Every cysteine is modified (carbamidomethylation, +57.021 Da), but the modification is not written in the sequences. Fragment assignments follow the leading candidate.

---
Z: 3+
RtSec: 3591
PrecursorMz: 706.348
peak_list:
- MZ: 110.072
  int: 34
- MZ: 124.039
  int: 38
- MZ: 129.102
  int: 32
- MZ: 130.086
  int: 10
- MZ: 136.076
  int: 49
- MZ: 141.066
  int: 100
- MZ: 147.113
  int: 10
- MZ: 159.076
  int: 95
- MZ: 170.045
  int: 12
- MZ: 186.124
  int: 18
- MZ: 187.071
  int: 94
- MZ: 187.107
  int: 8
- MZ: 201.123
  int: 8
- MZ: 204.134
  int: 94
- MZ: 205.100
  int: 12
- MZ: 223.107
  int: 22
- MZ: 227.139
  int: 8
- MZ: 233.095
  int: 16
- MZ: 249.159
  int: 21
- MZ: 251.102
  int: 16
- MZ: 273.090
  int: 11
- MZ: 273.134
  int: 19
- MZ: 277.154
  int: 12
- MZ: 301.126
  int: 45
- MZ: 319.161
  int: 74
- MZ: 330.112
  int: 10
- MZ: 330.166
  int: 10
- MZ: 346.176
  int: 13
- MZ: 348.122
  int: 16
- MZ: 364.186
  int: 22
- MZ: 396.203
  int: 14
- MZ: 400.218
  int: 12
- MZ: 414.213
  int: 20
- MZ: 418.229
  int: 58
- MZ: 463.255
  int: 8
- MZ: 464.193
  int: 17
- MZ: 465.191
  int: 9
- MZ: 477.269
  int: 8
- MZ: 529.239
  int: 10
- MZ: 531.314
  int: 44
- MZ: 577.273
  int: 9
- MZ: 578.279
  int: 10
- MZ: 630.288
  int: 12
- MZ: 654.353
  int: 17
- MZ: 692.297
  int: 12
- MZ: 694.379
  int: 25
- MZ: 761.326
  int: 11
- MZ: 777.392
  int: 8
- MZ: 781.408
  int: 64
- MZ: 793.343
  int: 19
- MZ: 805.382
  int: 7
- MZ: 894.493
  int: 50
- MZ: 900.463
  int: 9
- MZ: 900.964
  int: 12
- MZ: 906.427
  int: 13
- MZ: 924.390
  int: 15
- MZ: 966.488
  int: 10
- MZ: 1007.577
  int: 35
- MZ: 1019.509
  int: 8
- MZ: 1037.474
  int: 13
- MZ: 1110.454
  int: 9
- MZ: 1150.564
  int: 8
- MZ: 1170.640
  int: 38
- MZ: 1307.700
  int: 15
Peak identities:
  147.113 y1
  204.134 y2
  319.161 y3
  418.229 y4
  531.314 y5
  694.379 y6
  781.408 y7
  894.493 y8
  1007.577 y9
  1170.640 y10
  1307.700 y11
  654.353 y11^2
  900.463 y15^2
  187.071 b2
  1110.454 b9
  129.102 y1-18
  130.086 y1-17
  186.124 y2-18
  187.107 y2-17
  400.218 y4-18
  465.191 b8-18^2
  159.076 a2
  201.123 internal IS
  205.100 internal MT-28
  223.107 internal SY-28
  233.095 internal MT
  249.159 internal LY-28
  251.102 internal SY
  277.154 internal LY
  330.112 internal MTD-18
  330.166 internal TDL
  346.176 internal ISY-18
  348.122 internal MTD
  364.186 internal ISY
  414.213 internal LYH
  463.255 internal SYIV
  464.193 internal YHY
  477.269 internal YIIS
  529.239 internal DLYH
  577.273 internal LYHY
  110.072 imm(H)
  136.076 imm(Y)
  900.964 y15^2 isotope
Possible peptides:
  GEMTDLYHYIISYIVDGK 99%
Elemental formula: C97H145N21O30S | Monoisotopic mass: 2116.0187 Da | Backbone bonds with an ion: 13 of 17 | Neutral mass: 2116.022 Da | Order not shown by the fragments: G1-E2, T4-Y7

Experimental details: The sample comes from Homo sapiens. Cleavage enzyme: trypsin. How were the ions fragmented? By HCD.